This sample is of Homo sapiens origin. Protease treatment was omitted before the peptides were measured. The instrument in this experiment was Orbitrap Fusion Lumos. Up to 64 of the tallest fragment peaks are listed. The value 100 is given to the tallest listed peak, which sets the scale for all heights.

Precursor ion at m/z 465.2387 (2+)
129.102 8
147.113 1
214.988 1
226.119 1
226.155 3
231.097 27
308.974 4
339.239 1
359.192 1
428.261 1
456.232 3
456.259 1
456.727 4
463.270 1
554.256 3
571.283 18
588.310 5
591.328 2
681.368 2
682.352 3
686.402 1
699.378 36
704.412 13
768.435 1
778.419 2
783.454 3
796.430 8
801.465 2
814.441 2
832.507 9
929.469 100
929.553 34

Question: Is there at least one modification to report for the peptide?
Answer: No, nothing to report.

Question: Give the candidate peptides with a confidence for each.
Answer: REGIDKPD (confidence 0.99)

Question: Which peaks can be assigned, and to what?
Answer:
231.097 y2 +PD
359.192 y3 +K
456.259 b4
571.283 b5 +D
699.378 b6 +K
796.430 b7 +P
554.256 b5-NH3
681.368 b6-H2O
682.352 b6-NH3
778.419 b7-H2O
428.261 a4
768.435 a7
456.232 prec-H2O(2+)
456.727 prec-NH3(2+)
929.469 prec

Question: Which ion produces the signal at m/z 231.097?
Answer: mz=231.097; ion=y2; description=the last 2 residues (PD), charge 1+

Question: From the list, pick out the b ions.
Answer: b4, b5, b6 and b7.